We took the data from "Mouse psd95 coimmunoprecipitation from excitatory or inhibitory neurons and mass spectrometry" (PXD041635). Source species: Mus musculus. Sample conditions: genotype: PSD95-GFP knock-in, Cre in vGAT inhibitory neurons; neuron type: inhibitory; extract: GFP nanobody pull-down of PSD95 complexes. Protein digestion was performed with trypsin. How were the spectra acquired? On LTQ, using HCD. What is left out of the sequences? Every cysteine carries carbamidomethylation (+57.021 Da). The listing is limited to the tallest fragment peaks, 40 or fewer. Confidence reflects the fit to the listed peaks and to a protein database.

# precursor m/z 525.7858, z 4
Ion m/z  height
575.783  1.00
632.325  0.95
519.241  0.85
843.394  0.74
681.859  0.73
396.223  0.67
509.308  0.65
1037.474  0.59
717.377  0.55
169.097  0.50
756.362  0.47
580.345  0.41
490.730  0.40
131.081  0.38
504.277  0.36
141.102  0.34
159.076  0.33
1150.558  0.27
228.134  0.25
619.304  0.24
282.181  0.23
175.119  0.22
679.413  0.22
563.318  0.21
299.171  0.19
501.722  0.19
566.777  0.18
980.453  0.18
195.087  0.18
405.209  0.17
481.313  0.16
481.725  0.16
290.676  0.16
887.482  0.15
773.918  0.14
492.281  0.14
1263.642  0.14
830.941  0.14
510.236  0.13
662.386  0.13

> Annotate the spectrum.
175.12 -> y1 +R; 405.21 -> y3 +TE; 504.28 -> y4 +V; 619.30 -> y5 +D; 756.36 -> y6 +H; 843.39 -> y7 +S; 980.45 -> y8 +H; 490.73 -> y8^2; 1037.47 -> y9 +G; 519.24 -> y9^2; 1150.56 -> y10 +L; 575.78 -> y10^2; 1263.64 -> y11 +L; 632.33 -> y11^2; 681.86 -> y12^2 +V; 717.38 -> y13^2 +A; 773.92 -> y14^2 +I; 830.94 -> y15^2 +N; 887.48 -> y16^2 +L; 159.08 -> b2 +GT; 481.73 -> y8-H2O^2; 510.24 -> y9-H2O^2; 566.78 -> y10-H2O^2; 131.08 -> a2; 228.13 -> a3; 141.10 -> int(PA-CO); 169.10 -> int(PA); 195.09 -> int(GH); 282.18 -> int(PAL); 299.17 -> int(ALN); 396.22 -> int(PALN); 509.31 -> int(PALNI); 580.35 -> int(PALNIA)

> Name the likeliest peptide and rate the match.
{"GTPALNIAVLLGHSHDVTER": "99%"}

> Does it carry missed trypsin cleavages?
Missed cleavages: none.

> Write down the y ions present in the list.
y1, y3, y4, y5, y6, y7, y8, y9, y10, y11, y12, y13, y14, y15 and y16.

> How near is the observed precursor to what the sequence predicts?
The m/z should be 525.7854 in theory, so the error is +0.8 ppm.

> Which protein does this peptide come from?
Glutamate receptor ionotropic, NMDA 2A (Grin2a, P35436), residues 30 to 49.